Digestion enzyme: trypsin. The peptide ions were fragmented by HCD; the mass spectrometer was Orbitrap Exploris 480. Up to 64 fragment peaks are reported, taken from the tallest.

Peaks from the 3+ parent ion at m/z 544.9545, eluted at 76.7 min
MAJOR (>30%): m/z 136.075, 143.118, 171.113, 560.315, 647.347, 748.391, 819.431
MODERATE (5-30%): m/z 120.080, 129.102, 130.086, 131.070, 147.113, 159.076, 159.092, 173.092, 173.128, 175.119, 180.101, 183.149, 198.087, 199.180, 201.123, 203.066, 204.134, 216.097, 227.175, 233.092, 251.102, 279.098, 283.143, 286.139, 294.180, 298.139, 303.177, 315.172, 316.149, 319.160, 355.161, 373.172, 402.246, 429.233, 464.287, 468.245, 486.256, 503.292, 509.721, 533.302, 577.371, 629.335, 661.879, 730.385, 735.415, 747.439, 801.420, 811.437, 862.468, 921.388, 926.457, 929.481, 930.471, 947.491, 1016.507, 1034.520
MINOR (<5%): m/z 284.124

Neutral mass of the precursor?
By the relation M = (m/z − 1.00728) × 3, M is 1631.842 Da.

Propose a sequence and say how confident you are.
AVDSLLSQATSGTVQR [0.99]

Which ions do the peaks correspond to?
y1: 175.119
y2: 303.177
y3: 402.246
y4: 503.292
y5: 560.315
y6: 647.347
y7: 748.391
y8: 819.431
y9: 947.491
y10: 1034.520
b2: 171.113
b3: 286.139
b4: 373.172
b5: 486.256
y6-18: 629.335
y6-18^2: 315.172
y7-18: 730.385
y8-18: 801.420
y9-18: 929.481
y9-17: 930.471
y10-18: 1016.507
b4-18: 355.161
b5-18: 468.245
a2: 143.118
internal GT: 159.076
internal AT: 173.092
internal SL-28: 173.128
internal SQ-18: 198.087
internal LL-28: 199.180
internal SL: 201.123
internal DS: 203.066
internal SQ: 216.097
internal LL: 227.175
internal DSL-18: 298.139
internal DSL: 316.149
internal DSLL: 429.233

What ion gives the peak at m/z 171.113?
At m/z 171.113 the ion is b2, which denotes the first 2 residues (AV), charge 1+.

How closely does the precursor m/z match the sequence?
That is an error of -3.8 ppm, since the calculated m/z is 544.9566.